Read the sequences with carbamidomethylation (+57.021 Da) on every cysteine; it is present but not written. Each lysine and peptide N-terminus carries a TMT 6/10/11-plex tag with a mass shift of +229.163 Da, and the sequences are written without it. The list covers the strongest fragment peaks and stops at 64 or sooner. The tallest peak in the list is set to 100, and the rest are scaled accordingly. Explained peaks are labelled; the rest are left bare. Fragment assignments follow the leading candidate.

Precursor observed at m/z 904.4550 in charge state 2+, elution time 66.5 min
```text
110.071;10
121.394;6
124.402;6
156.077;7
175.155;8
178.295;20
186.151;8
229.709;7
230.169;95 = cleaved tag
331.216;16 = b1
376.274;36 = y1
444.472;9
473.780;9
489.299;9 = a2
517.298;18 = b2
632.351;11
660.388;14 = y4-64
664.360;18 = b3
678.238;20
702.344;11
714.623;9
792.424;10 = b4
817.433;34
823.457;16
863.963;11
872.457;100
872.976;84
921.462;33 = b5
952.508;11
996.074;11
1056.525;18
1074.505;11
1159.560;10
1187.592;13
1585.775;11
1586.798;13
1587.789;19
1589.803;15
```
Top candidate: TWFQEYM(ox)NSK
P(correct): 0.99
Modified residues: oxidation on M7 | Precursor mass error: -3.4 ppm | Intensity explained: 32% | Backbone bonds with an ion: 6 of 9 | Neutral mass: 1806.895 Da | Order taken from the database: Y6-S9
Probably co-isolated: VEEDVASDLVM(ox)K [z=2] - b4 (702.34); b6 (872.46); b8 (1074.51); b9 (1187.59)

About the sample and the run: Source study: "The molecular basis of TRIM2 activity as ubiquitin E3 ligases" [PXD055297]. Organisms in this study: Homo sapiens and Mus musculus. The sample: method: TMT isobaric labelling, high pH reversed-phase fractionation, nanoLC-MS/MS DDA; fraction: fraction 7. The enzyme used for digestion was trypsin. Which fragmentation method? HCD.